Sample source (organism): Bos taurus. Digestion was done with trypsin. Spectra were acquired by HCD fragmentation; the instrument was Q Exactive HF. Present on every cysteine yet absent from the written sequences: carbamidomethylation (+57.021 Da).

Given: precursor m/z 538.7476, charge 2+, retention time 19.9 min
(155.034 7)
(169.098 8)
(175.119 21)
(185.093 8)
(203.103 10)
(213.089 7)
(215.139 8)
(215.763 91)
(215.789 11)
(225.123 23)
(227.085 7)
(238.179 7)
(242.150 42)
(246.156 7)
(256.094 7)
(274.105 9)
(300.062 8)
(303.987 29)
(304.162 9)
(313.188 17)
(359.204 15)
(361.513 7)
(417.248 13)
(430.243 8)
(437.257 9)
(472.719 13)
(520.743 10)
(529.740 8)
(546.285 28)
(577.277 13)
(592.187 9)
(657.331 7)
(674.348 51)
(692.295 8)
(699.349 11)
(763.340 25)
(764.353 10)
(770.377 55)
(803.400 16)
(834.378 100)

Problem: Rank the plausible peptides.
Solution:
  GDTEQEIER: near certain

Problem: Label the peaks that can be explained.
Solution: 175.119 is y(1), 304.162 is y(2), 417.248 is y(3), 546.285 is y(4), 674.348 is y(5), 803.400 is y(6), 274.105 is b(3), 657.331 is y(5)-17, 256.094 is b(3)-18, 529.740 is prec-18^2

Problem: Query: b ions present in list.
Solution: b3.

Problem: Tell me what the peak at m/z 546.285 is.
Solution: m/z 546.285 is y(4): the last 4 residues (EIER), charge 1+.